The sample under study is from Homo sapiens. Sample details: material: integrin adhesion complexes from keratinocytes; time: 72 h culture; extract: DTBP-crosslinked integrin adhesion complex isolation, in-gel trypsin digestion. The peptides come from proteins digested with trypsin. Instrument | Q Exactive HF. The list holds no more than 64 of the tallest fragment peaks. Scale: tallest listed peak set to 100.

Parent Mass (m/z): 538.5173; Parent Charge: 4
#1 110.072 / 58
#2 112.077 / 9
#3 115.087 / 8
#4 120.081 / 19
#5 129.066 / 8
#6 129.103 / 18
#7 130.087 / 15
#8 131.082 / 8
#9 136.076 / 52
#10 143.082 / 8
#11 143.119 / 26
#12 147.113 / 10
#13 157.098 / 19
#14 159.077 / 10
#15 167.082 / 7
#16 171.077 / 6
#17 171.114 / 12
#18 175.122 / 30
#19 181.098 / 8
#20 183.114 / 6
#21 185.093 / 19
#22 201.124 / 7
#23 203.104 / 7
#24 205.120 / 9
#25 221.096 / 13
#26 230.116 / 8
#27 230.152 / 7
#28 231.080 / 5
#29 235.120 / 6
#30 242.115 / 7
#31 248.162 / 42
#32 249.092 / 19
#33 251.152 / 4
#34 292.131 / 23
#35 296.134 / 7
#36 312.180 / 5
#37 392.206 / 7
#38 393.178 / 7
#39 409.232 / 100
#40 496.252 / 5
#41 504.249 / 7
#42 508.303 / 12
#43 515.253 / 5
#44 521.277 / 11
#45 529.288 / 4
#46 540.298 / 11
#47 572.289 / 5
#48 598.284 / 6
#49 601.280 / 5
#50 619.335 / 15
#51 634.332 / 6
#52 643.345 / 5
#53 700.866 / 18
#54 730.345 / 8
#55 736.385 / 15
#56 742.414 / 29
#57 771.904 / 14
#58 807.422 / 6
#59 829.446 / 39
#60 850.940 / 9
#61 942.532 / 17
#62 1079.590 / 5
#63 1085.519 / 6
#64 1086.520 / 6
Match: M(ox)TTTSAAAYGTHLSPHVPHR, confident
Modified residues: oxidation on M1
Theoretical neutral mass: 2150.0327 Da
Matched intensity: 67%
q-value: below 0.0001
Protein: Integrin beta-4 (ITGB4, P16144)
Protein positions: 1461-1480
Protein's organism: Homo sapiens
Observed mass: 2150.040 Da
Order taken from the database: M1-T2, G10-T11, P15-H16
Ions assigned:
409.23	y3
110.07	immonium H
136.08	immonium Y
829.45	y7
175.12	y1
742.41	y6
292.13	internal AYG
185.09	b2-CH4SO
249.09	b2
700.87	y12++
942.53	y8
619.34	y11++
736.39	y13++
771.90	y14++
221.10	a2
508.30	y4
540.30	y9++
159.08	internal SA
850.94	y16++
205.12	y3++
131.08	internal SA-CO
143.08	internal AA
230.12	internal SAA
115.09	internal AA-CO
201.12	internal LS
203.10	internal TT
393.18	internal AYGT
392.21	y3-NH3
235.12	internal PH
807.42	y15++
183.11	internal LS-H2O
231.08	b2-H2O
312.18	y2
1079.59	y9
251.15	internal HL